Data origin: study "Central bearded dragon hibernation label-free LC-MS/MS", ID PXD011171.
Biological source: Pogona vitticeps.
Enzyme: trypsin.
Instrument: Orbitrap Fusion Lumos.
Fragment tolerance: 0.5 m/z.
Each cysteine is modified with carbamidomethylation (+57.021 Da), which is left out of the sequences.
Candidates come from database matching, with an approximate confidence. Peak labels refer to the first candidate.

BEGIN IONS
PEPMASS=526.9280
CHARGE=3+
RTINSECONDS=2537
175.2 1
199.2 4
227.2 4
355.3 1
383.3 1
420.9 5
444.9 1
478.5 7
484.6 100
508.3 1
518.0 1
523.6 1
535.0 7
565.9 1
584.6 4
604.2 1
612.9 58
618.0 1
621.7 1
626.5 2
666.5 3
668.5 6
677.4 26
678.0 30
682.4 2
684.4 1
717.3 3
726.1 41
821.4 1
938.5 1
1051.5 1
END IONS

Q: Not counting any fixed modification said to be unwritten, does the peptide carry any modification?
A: No, there is none to report.

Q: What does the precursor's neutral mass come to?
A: That works out to 1577.762 Da: (m/z − 1.00728) × 3.

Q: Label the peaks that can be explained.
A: 420.9 (y6^2) | 535.0 (y8^2 +ID) | 584.6 (y9^2 +V) | 612.9 (y10^2 +G) | 677.4 (y11^2 +E) | 726.1 (y12^2 +P) | 484.6 (y12^3) | 668.5 (y11-18^2)

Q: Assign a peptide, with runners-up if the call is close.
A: GAPEGVIDRCSYVR
Est. probability: 0.99